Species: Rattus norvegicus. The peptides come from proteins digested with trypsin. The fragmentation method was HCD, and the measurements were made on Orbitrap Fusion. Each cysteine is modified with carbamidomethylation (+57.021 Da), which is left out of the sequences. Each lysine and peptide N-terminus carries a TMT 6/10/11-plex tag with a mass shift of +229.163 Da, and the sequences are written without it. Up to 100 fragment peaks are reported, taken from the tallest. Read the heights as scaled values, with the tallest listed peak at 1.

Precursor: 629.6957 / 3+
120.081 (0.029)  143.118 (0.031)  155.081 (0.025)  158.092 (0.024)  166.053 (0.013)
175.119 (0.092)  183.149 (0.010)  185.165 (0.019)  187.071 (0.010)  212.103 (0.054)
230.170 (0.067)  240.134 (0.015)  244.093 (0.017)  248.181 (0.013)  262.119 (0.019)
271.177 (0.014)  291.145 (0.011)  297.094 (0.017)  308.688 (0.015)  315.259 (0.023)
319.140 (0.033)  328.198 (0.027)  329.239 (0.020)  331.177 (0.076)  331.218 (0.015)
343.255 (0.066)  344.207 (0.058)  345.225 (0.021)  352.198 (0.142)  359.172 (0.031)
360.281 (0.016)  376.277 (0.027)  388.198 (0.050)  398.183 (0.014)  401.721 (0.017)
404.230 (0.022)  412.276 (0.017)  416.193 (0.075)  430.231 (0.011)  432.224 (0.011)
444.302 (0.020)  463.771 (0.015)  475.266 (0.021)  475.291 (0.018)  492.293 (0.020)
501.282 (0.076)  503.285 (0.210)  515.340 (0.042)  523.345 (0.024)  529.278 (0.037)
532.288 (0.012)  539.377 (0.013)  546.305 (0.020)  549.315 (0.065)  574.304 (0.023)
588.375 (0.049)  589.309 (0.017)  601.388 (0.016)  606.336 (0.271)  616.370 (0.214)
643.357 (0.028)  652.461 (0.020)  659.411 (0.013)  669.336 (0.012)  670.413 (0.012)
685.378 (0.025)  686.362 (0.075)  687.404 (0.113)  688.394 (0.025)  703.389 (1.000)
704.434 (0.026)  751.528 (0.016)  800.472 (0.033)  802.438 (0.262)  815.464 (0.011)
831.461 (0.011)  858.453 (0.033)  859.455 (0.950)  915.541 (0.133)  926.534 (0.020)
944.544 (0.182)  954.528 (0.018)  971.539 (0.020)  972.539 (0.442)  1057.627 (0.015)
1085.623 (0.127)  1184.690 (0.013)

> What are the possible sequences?
- LCLADGILVPGGFGIR (99%)

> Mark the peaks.
120.081 immonium F | 155.081 PG internal | 158.092 y(1)-17 | 175.119 y(1) | 187.071 AD internal | 212.103 PGG internal | 230.170 whole tag | 244.093 ADG internal | 262.119 GGF internal | 271.177 y(2)-17 | 315.259 a(1) | 319.140 GGFG internal | 328.198 y(3)-17 | 343.255 b(1) | 345.225 y(3) | 352.198 y(7)^2 | 359.172 PGGF internal | 416.193 PGGFG internal | 475.266 y(4)-17 | 475.291 a(2) | 492.293 y(4) | 503.285 b(2) | 529.278 PGGFGI internal | 532.288 y(5)-17 | 549.315 y(5) | 588.375 a(3) | 589.309 y(6)-17 | 606.336 y(6) | 616.370 b(3) | 659.411 a(4) | 686.362 y(7)-17 | 687.404 b(4) | 703.389 y(7) | 802.438 b(5) | 831.461 a(6) | 859.455 b(6) | 915.541 y(9) | 944.544 a(7) | 954.528 b(7)-18 | 972.539 b(7) | 1057.627 a(8) | 1085.623 b(8) | 1184.690 b(9)

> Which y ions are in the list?
y1, y3, y4, y5, y6, y7 and y9.

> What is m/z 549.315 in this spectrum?
m/z 549.315 is y(5): the last 5 residues (GFGIR), charge 1+.

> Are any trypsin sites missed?
No.